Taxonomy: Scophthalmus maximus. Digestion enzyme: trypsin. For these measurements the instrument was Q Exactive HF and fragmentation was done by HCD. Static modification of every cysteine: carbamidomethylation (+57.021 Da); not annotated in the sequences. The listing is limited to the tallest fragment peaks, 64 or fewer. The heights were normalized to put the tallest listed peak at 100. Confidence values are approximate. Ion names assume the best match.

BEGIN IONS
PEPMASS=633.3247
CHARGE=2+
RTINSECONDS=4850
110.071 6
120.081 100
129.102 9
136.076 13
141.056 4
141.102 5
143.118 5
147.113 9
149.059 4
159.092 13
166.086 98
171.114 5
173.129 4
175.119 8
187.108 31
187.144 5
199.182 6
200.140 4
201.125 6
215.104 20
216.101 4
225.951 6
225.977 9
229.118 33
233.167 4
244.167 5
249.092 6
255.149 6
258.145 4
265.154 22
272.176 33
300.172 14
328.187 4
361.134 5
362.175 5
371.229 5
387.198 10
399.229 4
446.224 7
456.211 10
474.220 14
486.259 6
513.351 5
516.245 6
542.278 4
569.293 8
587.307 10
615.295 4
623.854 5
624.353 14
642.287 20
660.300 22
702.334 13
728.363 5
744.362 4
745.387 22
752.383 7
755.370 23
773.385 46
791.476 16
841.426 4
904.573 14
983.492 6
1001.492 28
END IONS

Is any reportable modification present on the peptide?
No, nothing to report.

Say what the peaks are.
y1 +F 166.086, y2 +V 265.154, b2 +WI 300.172, b3 +S 387.198, b4 +E 516.245, b6 +SG 660.300, b7 +I 773.385, b9 +ID 1001.492, y3-H2O 362.175, b6-H2O 642.287, b7-H2O 755.370, b9-H2O 983.492, a2 272.176, a7 745.387, GI-CO internal 143.118, GI internal 171.114, IS-CO internal 173.129, DV-CO internal 187.108, IS internal 201.125, DV internal 215.104, ID internal 229.118, SGI internal 258.145, IDV internal 328.187, SESG internal 361.134, SGII internal 371.229, immonium F 120.081, immonium W 159.092

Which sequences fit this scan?
WISESGIIDVF
Confidence in the match: very high, 98%

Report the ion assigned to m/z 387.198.
The peak at m/z 387.198 is assigned to b3, which represents the first 3 residues (WIS), charge 1+.

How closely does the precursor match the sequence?
From the calculated m/z, 633.3243, an error of +0.7 ppm follows.

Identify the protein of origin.
Neutral alpha-glucosidase AB (ganabb, A0A8D3DHY8), residues 380 to 390 (other genes whose proteins hold it: 2).